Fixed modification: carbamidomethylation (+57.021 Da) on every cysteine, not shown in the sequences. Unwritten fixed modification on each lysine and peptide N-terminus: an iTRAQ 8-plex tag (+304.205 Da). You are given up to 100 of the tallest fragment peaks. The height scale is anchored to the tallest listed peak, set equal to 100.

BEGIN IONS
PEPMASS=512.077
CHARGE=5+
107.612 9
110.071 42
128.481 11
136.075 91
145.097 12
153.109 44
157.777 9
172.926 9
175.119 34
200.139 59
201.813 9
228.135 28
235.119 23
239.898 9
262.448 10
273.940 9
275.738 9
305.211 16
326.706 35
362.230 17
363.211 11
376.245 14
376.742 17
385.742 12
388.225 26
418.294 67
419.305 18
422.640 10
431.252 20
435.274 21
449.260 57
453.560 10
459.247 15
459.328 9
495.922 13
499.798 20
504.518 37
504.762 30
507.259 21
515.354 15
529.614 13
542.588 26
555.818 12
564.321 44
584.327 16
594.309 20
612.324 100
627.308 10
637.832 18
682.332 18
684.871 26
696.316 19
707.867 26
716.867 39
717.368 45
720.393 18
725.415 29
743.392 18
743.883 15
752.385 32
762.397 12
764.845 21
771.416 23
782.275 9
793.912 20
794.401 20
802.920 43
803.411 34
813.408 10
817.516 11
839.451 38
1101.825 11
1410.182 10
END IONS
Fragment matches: {"y1": 175.119, "y3²⁺": 385.742, "y4²⁺": 435.274, "y5²⁺": 499.798, "y6²⁺": 564.321, "y7²⁺": 637.832, "y8³⁺": 459.247, "y9²⁺": 716.867, "y10²⁺": 752.385, "y11²⁺": 802.920, "b1": 362.230, "b2": 449.260, "b3": 612.324, "b4": 725.415, "b5": 839.451, "y6-NH3²⁺": 555.818, "y9-CH4SO²⁺": 684.871, "y9-H2O²⁺": 707.867, "y10-CH4SO²⁺": 720.393, "y10-H2O²⁺": 743.392, "y10-NH3²⁺": 743.883, "y11-H2O²⁺": 793.912, "y11-NH3²⁺": 794.401, "b2-H2O": 431.252, "b3-H2O": 594.309, "a3": 584.327, "int(LN-CO)": 200.139, "int(LN)": 228.135, "immonium Y": 136.075, "whole tag": 305.211, "y9²⁺ iso1": 717.368, "y11²⁺ iso1": 803.411}
Possible identities: {"GSYLNITAGTM(ox)EEVYKR": "confident, 99%"}
Modified residues: oxidation on M11
Formula: C98[13C]14H182N28[15N]2O35S
Bond coverage: 15 of 16
Residues the ladder does not order: Y15-K16

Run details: Derived from Phaeodactylum tricornutum. The sample: material: cells; fraction: fraction 4. Mass spectrometer used: LTQ Orbitrap Velos.